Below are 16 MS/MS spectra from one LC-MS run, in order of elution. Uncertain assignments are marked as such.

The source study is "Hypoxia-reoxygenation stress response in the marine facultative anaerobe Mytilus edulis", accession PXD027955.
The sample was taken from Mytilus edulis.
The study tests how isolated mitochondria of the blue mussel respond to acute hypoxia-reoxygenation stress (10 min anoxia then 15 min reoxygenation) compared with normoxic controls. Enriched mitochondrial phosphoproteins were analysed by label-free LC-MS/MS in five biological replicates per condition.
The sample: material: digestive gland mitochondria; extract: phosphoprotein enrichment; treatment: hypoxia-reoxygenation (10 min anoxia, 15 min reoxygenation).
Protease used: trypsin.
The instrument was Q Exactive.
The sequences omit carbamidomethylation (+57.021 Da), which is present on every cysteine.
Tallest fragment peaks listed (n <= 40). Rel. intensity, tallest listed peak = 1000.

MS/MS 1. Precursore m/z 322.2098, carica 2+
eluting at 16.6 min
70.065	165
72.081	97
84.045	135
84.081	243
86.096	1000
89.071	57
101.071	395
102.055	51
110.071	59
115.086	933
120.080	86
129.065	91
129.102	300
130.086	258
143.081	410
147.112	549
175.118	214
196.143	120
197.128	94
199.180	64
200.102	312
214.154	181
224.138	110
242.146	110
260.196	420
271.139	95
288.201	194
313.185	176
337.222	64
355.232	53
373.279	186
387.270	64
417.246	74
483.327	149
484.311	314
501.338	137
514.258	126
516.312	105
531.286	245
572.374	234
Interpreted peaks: y1 at 147.112 | y5 at 501.338 | y6 at 572.374 | b2 at 143.081 | y1-H2O at 129.102 | y1-NH3 at 130.086 | y5-NH3 at 484.311 | a2 at 115.086 | internal AILG at 355.232 | imm. K-NH3 at 84.081 | imm. L/I at 86.096
Leading candidate: AAAILGK [about even, 40%] or AVAAALK [less likely, 10%] or AAVAALK [less likely, 10%]

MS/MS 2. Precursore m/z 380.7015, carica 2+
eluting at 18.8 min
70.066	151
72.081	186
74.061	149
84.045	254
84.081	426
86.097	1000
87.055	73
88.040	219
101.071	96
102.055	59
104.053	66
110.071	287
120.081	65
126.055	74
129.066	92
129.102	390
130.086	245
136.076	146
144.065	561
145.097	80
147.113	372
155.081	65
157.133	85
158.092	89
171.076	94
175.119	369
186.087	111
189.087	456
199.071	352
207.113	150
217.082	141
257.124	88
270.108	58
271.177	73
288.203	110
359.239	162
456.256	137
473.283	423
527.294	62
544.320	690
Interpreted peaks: y1 at 175.119 | y2 at 288.203 | y3 at 359.239 | y4 at 473.283 | y5 at 544.320 | b2 at 217.082 | y1-NH3 at 158.092 | y2-NH3 at 271.177 | y4-NH3 at 456.256 | y5-NH3 at 527.294 | b2-H2O at 199.071 | b3-H2O at 270.108 | a1 at 88.040 | a2 at 189.087 | internal AN at 186.087 | internal ANA at 257.124 | imm. T at 74.061 | imm. L/I at 86.097 | imm. N at 87.055
Leading candidate: DTANALR [highly likely, 95%]
Formula: C30H53N11O12
Matched intensity: 55%
Backbone bonds with an ion: 5 of 6
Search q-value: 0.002
Residues whose order the peaks leave open: D1-T2

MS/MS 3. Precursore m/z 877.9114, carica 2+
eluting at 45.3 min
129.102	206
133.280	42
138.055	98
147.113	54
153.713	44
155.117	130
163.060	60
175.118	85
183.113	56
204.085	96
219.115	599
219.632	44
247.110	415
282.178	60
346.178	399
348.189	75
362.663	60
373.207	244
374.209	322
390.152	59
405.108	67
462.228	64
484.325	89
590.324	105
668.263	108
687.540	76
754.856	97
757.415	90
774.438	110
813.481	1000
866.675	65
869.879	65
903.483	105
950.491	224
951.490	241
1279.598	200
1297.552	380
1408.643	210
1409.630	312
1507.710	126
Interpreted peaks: no ion series assigned
Leading candidate: unknown

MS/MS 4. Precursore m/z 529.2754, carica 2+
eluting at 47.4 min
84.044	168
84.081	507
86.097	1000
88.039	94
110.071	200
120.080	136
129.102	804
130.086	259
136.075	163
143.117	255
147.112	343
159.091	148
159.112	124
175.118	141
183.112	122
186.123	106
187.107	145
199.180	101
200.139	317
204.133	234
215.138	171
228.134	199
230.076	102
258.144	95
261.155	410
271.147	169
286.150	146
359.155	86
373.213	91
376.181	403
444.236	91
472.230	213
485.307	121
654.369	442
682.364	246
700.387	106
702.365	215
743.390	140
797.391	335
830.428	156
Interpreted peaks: y1 at 147.112 | y6 at 743.390 | y7 at 830.428 | b2 at 228.134 | y1-H2O at 129.102 | y1-NH3 at 130.086 | y2-NH3 at 258.144 | a2 at 200.139 | imm. E-H2O at 84.044 | imm. K-NH3 at 84.081 | imm. L/I at 86.097
Leading candidate: NLSPEELQK [about even, 50%] or RTAFGTYGGK [less likely, 20%]
The evidence is split between these peptides.

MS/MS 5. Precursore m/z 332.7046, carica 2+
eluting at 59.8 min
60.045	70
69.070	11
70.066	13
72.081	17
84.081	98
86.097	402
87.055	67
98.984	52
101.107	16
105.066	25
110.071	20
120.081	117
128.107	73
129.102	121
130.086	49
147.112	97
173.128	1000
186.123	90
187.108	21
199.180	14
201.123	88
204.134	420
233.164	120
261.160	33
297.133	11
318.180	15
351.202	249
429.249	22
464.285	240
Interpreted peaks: no ion series assigned
Leading candidate: unknown

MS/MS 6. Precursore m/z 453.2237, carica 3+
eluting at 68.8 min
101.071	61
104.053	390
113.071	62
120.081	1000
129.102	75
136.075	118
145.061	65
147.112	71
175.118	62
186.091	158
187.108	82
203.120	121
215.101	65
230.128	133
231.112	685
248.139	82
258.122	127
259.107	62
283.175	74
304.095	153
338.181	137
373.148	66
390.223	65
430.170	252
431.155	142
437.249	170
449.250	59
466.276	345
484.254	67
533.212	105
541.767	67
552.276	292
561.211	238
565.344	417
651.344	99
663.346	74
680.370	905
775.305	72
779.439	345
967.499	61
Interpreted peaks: no ion series assigned
Leading candidate: unknown

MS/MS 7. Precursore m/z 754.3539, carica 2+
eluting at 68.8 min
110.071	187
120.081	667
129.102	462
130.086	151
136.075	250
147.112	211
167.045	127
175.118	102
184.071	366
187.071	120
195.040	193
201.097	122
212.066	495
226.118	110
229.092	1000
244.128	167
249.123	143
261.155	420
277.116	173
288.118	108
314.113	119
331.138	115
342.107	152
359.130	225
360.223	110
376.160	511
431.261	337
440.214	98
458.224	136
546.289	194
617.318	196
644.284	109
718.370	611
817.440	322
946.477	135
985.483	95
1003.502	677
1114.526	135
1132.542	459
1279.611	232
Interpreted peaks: no ion series assigned
Leading candidate: no confident match

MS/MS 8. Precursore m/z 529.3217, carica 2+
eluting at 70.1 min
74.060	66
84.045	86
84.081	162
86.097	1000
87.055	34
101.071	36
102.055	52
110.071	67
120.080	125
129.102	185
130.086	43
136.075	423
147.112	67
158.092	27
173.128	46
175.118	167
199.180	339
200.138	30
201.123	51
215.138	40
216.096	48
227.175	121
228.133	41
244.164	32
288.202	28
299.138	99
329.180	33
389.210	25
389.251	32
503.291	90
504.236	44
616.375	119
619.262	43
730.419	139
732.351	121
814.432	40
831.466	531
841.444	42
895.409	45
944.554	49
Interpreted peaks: y1 at 175.118 | y2 at 288.202 | y3 at 389.251 | y4 at 503.291 | y5 at 616.375 | y6 at 730.419 | y7 at 831.466 | y8 at 944.554 | b2 at 227.175 | y1-NH3 at 158.092 | y7-NH3 at 814.432 | a2 at 199.180 | internal NL-CO at 200.138 | internal LT at 215.138 | internal TN at 216.096 | internal NL at 228.133 | internal LTN at 329.180 | imm. T at 74.060 | imm. L/I at 86.097 | imm. N at 87.055
Leading candidate: LLTNLNTLR [almost certain, 99%]
Formula: C46H84N14O14
Matched intensity: 62%
Backbone bonds with an ion: 8 of 8
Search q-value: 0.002
Residues whose order the peaks leave open: none

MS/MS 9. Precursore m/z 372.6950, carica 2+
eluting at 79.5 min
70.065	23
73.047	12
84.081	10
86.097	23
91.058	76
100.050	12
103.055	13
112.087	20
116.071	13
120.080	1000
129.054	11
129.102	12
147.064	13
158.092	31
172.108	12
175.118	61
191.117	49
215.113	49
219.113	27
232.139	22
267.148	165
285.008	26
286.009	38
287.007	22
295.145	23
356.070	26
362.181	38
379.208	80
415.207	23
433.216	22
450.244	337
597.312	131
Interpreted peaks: no ion series assigned
Leading candidate: not identified

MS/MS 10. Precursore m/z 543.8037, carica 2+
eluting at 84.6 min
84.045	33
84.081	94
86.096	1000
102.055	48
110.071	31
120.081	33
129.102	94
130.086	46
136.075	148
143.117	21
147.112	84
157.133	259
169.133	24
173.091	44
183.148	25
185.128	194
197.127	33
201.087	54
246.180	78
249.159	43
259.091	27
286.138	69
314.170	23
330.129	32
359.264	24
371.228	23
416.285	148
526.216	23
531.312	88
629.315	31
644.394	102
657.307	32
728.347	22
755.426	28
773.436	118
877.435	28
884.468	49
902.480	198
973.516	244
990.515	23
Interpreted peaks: no ion series assigned
Leading candidate: no peptide assigned

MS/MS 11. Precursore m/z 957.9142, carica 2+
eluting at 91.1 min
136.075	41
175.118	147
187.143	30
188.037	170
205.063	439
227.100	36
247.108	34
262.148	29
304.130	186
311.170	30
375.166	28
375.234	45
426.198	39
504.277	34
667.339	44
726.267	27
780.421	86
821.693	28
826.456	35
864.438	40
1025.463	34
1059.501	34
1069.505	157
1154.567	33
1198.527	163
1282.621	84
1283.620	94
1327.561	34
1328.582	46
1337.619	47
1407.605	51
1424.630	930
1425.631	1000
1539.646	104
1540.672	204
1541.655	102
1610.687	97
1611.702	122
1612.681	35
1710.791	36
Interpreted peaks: no ion series assigned
Leading candidate: no reliable match

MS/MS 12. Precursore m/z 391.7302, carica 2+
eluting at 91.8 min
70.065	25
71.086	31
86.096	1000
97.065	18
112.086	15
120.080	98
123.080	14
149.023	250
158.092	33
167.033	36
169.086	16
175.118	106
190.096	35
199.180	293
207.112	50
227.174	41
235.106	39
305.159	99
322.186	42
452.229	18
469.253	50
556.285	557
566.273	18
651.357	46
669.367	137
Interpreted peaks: y4 at 469.253 | y5 at 556.285 | y6 at 669.367 | b2 at 227.174 | y4-NH3 at 452.229 | y6-H2O at 651.357 | a2 at 199.180 | imm. L/I at 86.096
Leading candidate: ILSNHAK [less likely, 25%] or LISNHAK [less likely, 25%]
The I/L forms fit the peaks equally well.

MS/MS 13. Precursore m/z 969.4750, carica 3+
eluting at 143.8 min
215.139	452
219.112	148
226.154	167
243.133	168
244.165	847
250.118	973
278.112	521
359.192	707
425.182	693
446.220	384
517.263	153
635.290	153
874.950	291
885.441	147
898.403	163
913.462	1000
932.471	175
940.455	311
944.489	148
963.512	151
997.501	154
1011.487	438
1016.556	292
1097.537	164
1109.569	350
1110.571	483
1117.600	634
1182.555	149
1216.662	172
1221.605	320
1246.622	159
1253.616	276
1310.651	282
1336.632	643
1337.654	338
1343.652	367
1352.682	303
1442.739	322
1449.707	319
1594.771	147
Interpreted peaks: no ion series assigned
Leading candidate: not identified

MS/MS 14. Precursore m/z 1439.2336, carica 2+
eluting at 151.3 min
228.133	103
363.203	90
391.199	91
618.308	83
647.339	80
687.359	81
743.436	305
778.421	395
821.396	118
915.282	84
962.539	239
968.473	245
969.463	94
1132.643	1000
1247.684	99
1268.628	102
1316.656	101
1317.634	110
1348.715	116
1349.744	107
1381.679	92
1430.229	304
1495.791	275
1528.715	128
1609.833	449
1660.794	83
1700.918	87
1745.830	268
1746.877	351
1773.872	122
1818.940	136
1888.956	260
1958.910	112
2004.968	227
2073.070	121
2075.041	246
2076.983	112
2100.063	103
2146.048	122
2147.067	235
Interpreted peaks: no ion series assigned
Leading candidate: no peptide assigned

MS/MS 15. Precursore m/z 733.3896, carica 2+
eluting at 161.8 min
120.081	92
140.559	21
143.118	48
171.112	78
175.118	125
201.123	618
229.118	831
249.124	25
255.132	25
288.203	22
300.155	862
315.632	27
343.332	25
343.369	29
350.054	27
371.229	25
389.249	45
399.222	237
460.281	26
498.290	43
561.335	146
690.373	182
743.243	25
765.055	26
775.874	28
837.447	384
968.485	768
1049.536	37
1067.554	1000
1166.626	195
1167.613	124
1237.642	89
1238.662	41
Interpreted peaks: no ion series assigned
Leading candidate: no reliable match

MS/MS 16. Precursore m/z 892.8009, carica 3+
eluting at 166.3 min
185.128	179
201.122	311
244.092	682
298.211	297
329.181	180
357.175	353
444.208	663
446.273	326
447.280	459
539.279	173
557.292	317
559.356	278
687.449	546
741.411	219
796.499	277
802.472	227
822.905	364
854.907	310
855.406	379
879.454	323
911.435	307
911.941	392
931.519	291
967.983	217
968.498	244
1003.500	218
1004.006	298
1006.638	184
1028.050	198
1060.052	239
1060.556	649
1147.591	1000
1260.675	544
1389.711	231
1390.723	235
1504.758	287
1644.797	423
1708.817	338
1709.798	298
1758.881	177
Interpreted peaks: no ion series assigned
Leading candidate: none found